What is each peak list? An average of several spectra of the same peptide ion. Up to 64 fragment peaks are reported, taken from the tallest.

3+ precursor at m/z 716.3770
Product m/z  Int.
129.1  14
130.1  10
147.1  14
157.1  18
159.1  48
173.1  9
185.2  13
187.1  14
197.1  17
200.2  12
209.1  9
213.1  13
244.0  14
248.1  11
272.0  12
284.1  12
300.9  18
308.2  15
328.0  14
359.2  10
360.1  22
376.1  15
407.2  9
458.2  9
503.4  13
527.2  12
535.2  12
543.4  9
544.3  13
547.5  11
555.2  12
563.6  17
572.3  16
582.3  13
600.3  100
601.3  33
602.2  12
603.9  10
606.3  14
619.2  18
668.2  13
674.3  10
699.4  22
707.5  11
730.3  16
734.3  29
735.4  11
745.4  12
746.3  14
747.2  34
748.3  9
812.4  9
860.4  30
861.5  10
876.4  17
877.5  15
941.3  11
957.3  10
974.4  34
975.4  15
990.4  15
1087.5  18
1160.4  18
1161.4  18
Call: AHVVQAQPDM[+15.9949]LELVPPATSK
Match confidence: 99%
Mods: oxidation on M10 | Elemental formula: C94H155N25O30S
Assignments:
| m/z | ion |
|---|---|
| 129.1 | y1-18 |
| 147.1 | y1 |
| 209.1 | b2 |
| 300.9 | y6(2+) |
| 308.2 | b3 |
| 407.2 | b4 |
| 503.4 | y5 |
| 535.2 | b5 |
| 547.5 | b10(2+) |
| 582.3 | y6-18 |
| 600.3 | y6 |
| 603.9 | b11(2+) |
| 606.3 | b6 |
| 668.2 | b12(2+) |
| 699.4 | y7 |
| 707.5 | y13(2+) |
| 734.3 | b7 |
| 735.4 | b7+i |
| 812.4 | y8 |
| 941.3 | y9 |
| 957.3 | b18(2+) |

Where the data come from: Sample organism: Zea mays. The fragmentation method was HCD. MS2 resolution: low (0.5 m/z tolerance).